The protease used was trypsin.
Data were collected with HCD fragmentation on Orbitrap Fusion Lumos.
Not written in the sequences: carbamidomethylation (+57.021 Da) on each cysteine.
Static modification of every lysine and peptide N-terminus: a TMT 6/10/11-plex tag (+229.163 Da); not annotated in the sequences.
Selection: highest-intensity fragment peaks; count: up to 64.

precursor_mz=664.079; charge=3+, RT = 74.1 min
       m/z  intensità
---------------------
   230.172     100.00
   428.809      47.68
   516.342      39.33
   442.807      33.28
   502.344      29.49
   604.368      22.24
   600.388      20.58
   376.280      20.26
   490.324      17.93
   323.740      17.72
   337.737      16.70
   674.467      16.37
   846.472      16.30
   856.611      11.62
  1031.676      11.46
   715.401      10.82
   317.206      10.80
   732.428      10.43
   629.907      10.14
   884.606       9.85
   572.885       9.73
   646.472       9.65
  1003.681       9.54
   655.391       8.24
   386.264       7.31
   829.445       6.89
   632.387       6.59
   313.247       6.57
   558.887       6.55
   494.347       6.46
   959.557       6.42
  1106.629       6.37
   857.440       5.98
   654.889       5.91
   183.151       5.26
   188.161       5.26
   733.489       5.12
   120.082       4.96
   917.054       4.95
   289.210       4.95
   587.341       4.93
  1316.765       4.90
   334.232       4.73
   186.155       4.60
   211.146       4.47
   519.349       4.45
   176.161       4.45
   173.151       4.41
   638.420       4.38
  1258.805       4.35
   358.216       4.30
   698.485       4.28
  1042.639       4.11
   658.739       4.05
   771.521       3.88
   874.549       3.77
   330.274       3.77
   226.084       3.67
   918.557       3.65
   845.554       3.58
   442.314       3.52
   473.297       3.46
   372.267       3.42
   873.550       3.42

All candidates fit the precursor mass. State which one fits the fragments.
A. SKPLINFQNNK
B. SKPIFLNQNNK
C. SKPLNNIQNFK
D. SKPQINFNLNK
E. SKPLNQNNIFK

Option B. b and y ions matched in the spectrum: 15 for A, 20 for B, 10 for C, 8 for D and 10 for E.

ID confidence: confident
Fragment assignments:
* 120.082 = F immonium
* 183.151 = internal PI-CO
* 211.146 = internal PI
* 230.172 = tag ion
* 289.210 = a1
* 317.206 = b1
* 337.737 = b2++
* 358.216 = internal PIF
* 376.280 = y1
* 386.264 = b3++
* 442.807 = b4++
* 473.297 = y2-NH3
* 490.324 = y2
* 516.342 = b5++
* 572.885 = b6++
* 587.341 = y3-NH3
* 604.368 = y3
* 629.907 = b7++
* 646.472 = a2
* 674.467 = b2
* 715.401 = y4-NH3
* 732.428 = y4
* 771.521 = b3
* 829.445 = y5-NH3
* 846.472 = y5
* 856.611 = a4
* 884.606 = b4
* 959.557 = y6
* 1003.681 = a5
* 1031.676 = b5
* 1106.629 = y7
* 1258.805 = b7
* 1316.765 = y9